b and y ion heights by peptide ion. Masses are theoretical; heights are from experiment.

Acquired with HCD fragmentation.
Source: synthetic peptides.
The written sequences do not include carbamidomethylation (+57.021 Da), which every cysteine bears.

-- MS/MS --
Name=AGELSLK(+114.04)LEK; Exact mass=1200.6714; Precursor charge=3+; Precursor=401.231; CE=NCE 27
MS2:
129.066=45 b2
147.113=46 y1
258.108=46 b3
276.155=35 y2
316.192=6 y4++
371.193=8 b4
372.734=13 y5++
389.239=69 y3
407.227=4 b7++
416.250=14 y6++
458.225=10 b5
472.792=28 y7++
537.314=18 y8++
565.824=9 y9++
571.309=4 b6
631.377=85 y4
744.461=38 y5
831.493=100 y6
944.578=26 y7

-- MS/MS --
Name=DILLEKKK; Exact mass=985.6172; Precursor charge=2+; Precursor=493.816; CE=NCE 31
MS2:
147.113=46 y1
229.118=77 b2
275.208=17 y2
323.218=3 y5++
342.202=32 b3
379.760=56 y6++
403.303=19 y3
436.302=17 y7++
455.286=8 b4
532.345=35 y4
584.329=5 b5
645.429=76 y5
758.513=100 y6
840.519=6 b7

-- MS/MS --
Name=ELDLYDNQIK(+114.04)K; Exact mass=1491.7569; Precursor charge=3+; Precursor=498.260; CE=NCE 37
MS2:
147.113=45 y1
243.134=8 b2
358.161=15 b3
389.251=100 y2
502.335=43 y3
511.767=4 y7++
630.393=13 y4
744.436=24 y5
859.463=34 y6
1022.527=13 y7

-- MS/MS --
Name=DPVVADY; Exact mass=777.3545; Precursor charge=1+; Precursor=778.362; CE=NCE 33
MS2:
182.081=5 y1
213.087=23 b2
297.108=12 y2
312.155=100 b3
368.145=2 y3
411.224=29 b4
467.214=2 y4
482.261=11 b5
597.288=3 b6

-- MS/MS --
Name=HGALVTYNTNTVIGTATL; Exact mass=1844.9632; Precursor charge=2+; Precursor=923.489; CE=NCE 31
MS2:
132.102=3 y1
195.088=6 b2
233.150=45 y2
266.125=6 b3
304.187=8 y3
379.209=19 b4
405.234=4 y4
462.256=9 y5
478.277=42 b5
536.265=5 b10++
575.340=21 y6
579.325=17 b6
586.788=100 b11++
636.323=11 b12++
692.865=9 b13++
721.375=7 b14++
742.388=19 b7
771.899=5 b15++
856.431=20 b8
957.479=11 b9
1071.522=15 b10
1172.569=38 b11
1271.638=56 b12
1384.722=39 b13
1441.743=8 b14

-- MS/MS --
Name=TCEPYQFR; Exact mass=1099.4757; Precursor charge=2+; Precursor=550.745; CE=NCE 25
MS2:
175.119=2 y1
262.086=43 b2
322.187=6 y2
355.685=4 y5++
391.128=25 b3
450.246=3 y3
500.221=10 y7++
613.309=4 y4
710.362=100 y5
839.405=57 y6
999.435=2 y7

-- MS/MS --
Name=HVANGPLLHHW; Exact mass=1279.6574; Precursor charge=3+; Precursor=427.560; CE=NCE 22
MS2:
205.097=13 y1
211.611=2 b4++
237.135=15 b2
240.111=3 y3++
288.648=19 b6++
296.653=10 y4++
308.172=4 b3
342.156=23 y2
345.190=2 b7++
401.722=23 y6++
422.215=40 b4
430.232=15 y7++
470.262=6 b9++
479.236=100 b5
487.254=4 y8++
522.772=21 y9++
538.791=25 b10++
572.307=12 y10++
592.299=41 y4
689.373=22 b7
705.383=24 y5
802.436=8 y6
859.457=2 y7
939.516=5 b9

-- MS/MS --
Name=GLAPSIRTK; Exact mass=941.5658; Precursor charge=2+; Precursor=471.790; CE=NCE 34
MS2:
147.113=3 y1
171.113=59 b2
242.150=8 b3
248.160=2 y2
302.692=2 y5++
351.219=90 y6++
386.737=16 y7++
404.262=4 y3
517.346=10 y4
604.378=46 y5
701.430=100 y6
772.468=22 y7

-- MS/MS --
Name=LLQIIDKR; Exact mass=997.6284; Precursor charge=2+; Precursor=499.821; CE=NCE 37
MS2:
175.119=22 y1
227.175=14 b2
266.166=3 y4++
303.214=100 y2
322.708=1 y5++
355.234=15 b3
386.737=3 y6++
418.241=12 y3
443.279=4 y7++
468.318=1 b4
531.325=23 y4
644.409=38 y5
772.468=38 y6
885.552=6 y7

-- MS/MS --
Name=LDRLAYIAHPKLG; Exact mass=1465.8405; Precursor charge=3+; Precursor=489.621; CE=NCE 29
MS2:
189.123=13 y2
276.169=25 y5++
285.174=3 b5++
311.687=15 y6++
317.218=10 y3
366.706=8 b6++
368.229=7 y7++
385.219=4 b3
414.271=100 y4
423.248=5 b7++
449.761=3 y8++
458.766=2 b8++
498.303=3 b4
527.296=21 b9++
541.821=1 y10++
551.330=21 y5
569.341=32 b5
619.872=2 y11++
622.367=32 y6
639.870=39 b11++
677.385=6 y12++
696.411=2 b12++
732.404=81 b6
735.451=9 y7
845.488=23 b7
898.515=3 y8
916.525=49 b8
1053.584=11 b9

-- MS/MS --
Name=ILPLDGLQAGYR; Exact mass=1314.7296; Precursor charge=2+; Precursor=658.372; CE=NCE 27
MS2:
227.175=6 b2
395.204=2 y3
466.241=3 y4
545.288=100 y10++
594.299=5 y5
601.830=4 y11++
764.405=6 y7
879.432=13 y8
992.516=4 y9
1089.569=15 y10

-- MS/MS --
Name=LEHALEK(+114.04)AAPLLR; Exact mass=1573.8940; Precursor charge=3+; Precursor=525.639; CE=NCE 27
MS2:
175.119=3 y1
243.134=3 b2
249.674=16 y4++
285.192=3 y5++
288.203=2 y2
380.193=6 b3
401.287=3 y3
441.780=7 y7++
451.230=9 b4
468.251=16 b7++
498.340=100 y4
503.769=17 b8++
506.301=2 y8++
539.288=20 b9++
564.314=9 b5
569.377=36 y5
598.362=1 y10++
640.414=26 y6
666.891=8 y11++
693.357=15 b6
731.412=3 y12++
935.495=2 b7
1006.532=2 b8
1077.569=3 b9

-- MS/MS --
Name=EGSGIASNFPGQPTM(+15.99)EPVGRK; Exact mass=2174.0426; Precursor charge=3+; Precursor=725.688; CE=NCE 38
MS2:
147.113=9 y1
187.071=18 b2
278.682=5 y5++
303.214=3 y2
331.125=18 b4
343.203=6 y6++
360.235=23 y3
444.209=6 b5
459.304=5 y4
467.245=8 y8++
515.771=29 y9++
556.357=100 y5
608.311=6 y11++
656.838=48 y12++
685.399=23 y6
730.372=9 y13++
787.393=5 y14++
830.909=5 y15++
832.435=14 y7
933.482=14 y8
1023.507=5 y20++
1030.535=92 y9
1158.594=6 y10
1215.615=17 y11
1312.668=36 y12

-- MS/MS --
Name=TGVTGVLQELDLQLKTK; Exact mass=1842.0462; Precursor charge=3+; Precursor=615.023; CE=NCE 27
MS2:
159.076=13 b2
248.160=2 y2
258.145=13 b3
359.193=4 b4
376.255=2 y3
489.340=1 y4
515.282=2 b6
608.351=3 y10++
617.398=2 y5
664.893=14 y11++
714.427=6 y12++
730.482=4 y6
742.938=38 y13++
793.462=100 y14++
842.996=21 y15++
845.509=4 y7
871.507=17 y16++
958.593=3 y8
1087.636=4 y9
1215.694=3 y10
1328.778=2 y11